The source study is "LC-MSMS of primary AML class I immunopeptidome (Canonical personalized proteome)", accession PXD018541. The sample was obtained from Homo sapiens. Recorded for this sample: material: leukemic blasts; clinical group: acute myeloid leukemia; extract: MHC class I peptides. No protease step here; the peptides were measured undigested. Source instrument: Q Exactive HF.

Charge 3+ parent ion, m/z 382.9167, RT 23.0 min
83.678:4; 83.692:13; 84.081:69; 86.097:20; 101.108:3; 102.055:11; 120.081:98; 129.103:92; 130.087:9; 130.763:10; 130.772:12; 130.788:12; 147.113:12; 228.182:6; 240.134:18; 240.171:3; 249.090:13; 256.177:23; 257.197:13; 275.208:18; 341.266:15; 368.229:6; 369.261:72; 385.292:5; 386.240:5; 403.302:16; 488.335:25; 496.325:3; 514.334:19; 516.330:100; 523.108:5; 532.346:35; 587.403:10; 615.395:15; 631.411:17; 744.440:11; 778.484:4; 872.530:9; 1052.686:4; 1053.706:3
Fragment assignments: y(1) (147.113), y(2) (275.208), y(3) (403.302), y(4) (532.346), y(5) (631.411), y(6) (778.484), b(2) (256.177), b(3) (369.261), b(4) (516.330), b(5) (615.395), b(6) (744.440), b(7) (872.530), y(1)-H2O (129.103), y(1)-NH3 (130.087), y(2)-H2O (257.197), y(3)-H2O (385.292), y(4)-H2O (514.334), b(2)-NH3++ (120.081), a(2) (228.182), a(3) (341.266), a(4) (488.335), a(5) (587.403), internal-EKK-H2O (368.229), internal-EKK (386.240), immonium K-NH3 (84.081), immonium L/I (86.097), immonium K (101.108), immonium E (102.055)
First choice: RVLFVEKKK (confidence 0.99)
Modified residues: none
Molecular formula: C54H95N15O12
Mass error: -0.2 ppm
Matched intensity: 88%
Cleavages seen: 7 of 8
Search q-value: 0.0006
Protein: Large ribosomal subunit protein bL33m (MRPL33, O75394)
Residues: 53-61
Organism: Homo sapiens
Measured neutral mass: 1145.728 Da
Stretches of unproven order: R1-V2